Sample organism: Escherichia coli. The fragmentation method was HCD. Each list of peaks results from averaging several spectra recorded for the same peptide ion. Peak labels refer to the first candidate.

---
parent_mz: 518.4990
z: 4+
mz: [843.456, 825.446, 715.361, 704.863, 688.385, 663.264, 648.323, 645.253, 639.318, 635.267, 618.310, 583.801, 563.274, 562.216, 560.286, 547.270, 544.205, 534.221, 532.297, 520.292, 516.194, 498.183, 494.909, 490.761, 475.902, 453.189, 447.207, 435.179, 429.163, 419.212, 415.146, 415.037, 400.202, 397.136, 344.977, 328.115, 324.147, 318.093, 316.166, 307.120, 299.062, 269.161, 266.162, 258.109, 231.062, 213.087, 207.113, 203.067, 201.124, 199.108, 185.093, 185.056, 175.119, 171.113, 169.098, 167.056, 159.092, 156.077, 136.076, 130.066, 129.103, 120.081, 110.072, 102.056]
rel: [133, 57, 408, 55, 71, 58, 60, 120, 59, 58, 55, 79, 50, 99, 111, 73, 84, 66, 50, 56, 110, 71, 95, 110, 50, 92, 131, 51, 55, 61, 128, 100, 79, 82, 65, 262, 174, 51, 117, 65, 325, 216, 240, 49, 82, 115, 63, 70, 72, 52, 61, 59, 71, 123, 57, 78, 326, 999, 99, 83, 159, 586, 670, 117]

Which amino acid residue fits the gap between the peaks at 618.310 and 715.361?
A difference of 97.051 is observed; it matches proline (P), residue mass 97.053.

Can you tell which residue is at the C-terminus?
Histidine, symbol H.

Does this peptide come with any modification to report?
No.

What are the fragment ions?
102.056 (imm. E); 110.072 (imm. H); 120.081 (imm. F); 156.077 (y1+); 159.092 (imm. W); 169.098 (internal-PA); 171.113 (a2+); 185.056 (internal-DS-H2O); 185.093 (internal-PD-CO); 199.108 (b2+); 203.067 (internal-DS); 213.087 (internal-PD); 231.062 (internal-DD); 266.162 (internal-HK); 269.161 (y2+); 316.166 (internal-PAF); 318.093 (internal-DDS); 324.147 (internal-WH); 328.115 (internal-PDD); 400.202 (y3+); 415.146 (internal-PDDS); 429.163 (b4+); 435.179 (internal-EWH-H2O); 447.207 (internal-PAFM); 453.189 (internal-EWH); 490.761 (y8++); 498.183 (b5-H2O+); 516.194 (b5+); 547.270 (y4+); 560.286 (internal-PAFML); 562.216 (internal-PDDSF); 583.801 (y9++); 618.310 (y5+); 635.267 (a6+); 645.253 (b6-H2O+); 648.323 (y10++); 663.264 (b6+); 704.863 (y11++); 715.361 (y6+); 843.456 (y7+)

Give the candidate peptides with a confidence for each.
TPDDSFLEWHKPAFMLH
How sure: very high
Other contenders: n/a

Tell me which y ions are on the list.
y1, y2, y3, y4, y5, y6, y7, y8, y9, y10 and y11.

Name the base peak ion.
The annotation at m/z 156.077 is y1+, which stands for the last residue (H), charge 1+.

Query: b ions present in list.
b2, b4, b5 and b6.